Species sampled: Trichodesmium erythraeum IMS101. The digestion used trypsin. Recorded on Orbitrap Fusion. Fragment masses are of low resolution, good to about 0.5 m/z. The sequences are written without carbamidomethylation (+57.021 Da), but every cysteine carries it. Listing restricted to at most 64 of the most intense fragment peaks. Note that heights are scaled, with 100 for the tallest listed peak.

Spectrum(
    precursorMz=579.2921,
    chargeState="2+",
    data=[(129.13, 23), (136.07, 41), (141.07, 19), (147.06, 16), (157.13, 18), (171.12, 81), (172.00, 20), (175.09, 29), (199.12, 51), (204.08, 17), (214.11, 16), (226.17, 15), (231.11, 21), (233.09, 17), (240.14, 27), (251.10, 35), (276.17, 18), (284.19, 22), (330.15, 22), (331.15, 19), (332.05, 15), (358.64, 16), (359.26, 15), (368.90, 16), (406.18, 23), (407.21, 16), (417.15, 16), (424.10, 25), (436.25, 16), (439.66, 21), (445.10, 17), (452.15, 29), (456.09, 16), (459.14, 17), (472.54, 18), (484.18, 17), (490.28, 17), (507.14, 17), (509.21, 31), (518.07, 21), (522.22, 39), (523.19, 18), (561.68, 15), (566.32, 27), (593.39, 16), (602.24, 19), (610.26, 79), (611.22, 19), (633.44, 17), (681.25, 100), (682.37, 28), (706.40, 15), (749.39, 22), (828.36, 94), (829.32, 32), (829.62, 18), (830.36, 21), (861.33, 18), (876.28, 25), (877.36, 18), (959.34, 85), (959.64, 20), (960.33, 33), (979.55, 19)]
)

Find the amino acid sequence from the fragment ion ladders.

Converting the precursor at m/z 579.2921 (2+) to neutral mass gives 1156.570 Da.

From the C-terminus, the y series, with water plus one proton (19.018) as its origin:
y1 175.09: +156.07 = R
y? 452.15: +277.06 = a gap (could be N + Y, in either order)
y? 509.21: +57.06 = G
y? 610.26: +101.05 = T
y? 681.25: +70.99 = A
y? 828.36: +147.11 = F
y? 959.34: +130.98 = M
Last y -> MH+ (whole peptide): 198.24 = a gap (could be P + T, or V + V, in either order)

b series | from N-terminus | start H+ (1.007):
b2 199.12: +198.11 = a gap (could be P + T, or V + V, in either order)
b3 330.15: +131.03 = M
b? 706.40: +376.25 = an unread stretch

What the steps support is {198.11}MFATG{277.06}R; they leave the rest open.

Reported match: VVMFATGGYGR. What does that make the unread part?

Gap 198.11 -> VV (198.137)
Gap 277.06 -> GYG (277.106)
The peptide's calculated mass is 1156.570 Da.

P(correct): 99%
Explained peaks: 136.07 -> imm. Y, 171.12 -> a(2), 175.09 -> y(1), 199.12 -> b(2), 214.11 -> y(2)-H2O, 330.15 -> b(3), 452.15 -> y(4), 459.14 -> b(4)-H2O, 509.21 -> y(5), 610.26 -> y(6), 611.22 -> y(6) 13C, 681.25 -> y(7), 682.37 -> y(7) 13C, 706.40 -> b(7), 828.36 -> y(8), 829.32 -> y(8) 13C, 959.34 -> y(9)